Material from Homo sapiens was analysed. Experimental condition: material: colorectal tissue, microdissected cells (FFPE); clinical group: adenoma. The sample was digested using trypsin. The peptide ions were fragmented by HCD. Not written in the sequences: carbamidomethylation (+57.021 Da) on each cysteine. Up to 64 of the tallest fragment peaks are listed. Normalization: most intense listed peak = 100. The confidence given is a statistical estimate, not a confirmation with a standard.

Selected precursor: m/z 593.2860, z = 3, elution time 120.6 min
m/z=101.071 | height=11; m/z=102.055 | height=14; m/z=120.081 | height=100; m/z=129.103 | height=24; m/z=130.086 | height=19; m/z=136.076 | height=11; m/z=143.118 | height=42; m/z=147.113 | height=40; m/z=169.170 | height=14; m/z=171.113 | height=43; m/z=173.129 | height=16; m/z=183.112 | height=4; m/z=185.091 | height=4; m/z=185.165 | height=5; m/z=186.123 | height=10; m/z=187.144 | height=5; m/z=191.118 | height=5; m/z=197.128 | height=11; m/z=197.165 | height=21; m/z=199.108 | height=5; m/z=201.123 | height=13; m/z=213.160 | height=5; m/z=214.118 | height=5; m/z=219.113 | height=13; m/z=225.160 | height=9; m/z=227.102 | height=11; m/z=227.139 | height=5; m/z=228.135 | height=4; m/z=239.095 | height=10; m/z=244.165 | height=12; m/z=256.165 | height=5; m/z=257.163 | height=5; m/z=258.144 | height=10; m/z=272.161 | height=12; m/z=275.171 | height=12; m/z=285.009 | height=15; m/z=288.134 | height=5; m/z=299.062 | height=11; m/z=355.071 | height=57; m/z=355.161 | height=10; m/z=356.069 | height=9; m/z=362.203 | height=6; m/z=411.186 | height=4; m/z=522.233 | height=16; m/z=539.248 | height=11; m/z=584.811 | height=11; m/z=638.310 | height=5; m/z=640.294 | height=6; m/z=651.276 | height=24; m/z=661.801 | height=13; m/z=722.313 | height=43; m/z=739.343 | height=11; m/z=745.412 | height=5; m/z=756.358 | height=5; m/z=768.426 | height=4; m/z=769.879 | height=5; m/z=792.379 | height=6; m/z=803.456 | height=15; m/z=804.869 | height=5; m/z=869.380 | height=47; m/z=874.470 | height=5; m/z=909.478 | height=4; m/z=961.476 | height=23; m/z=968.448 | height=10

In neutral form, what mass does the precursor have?
First m/z − 1.00728, then × 3: 1776.836 Da.

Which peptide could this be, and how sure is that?
AVTPSPEQVFAECSQK
Est. probability: 0.99

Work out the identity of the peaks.
101.071,Q immonium
102.055,E immonium
120.081,F immonium
129.103,y1-H2O
130.086,y1-NH3
143.118,a2
147.113,y1
171.113,b2
173.129,internal-VT-CO
183.112,internal-VT-H2O
185.091,internal-PS
191.118,internal-FA-CO
199.108,internal-TP
201.123,internal-VT
219.113,internal-FA
227.102,internal-PE
228.135,internal-QV
244.165,a3
257.163,y2-H2O
258.144,y2-NH3
272.161,b3
275.171,y2
355.161,internal-PEQ
362.203,y3
411.186,internal-PSPE
522.233,y4
539.248,internal-PSPEQ
638.310,internal-PSPEQV
651.276,y5
661.801,y11^2+
722.313,y6
869.380,y7
968.448,y8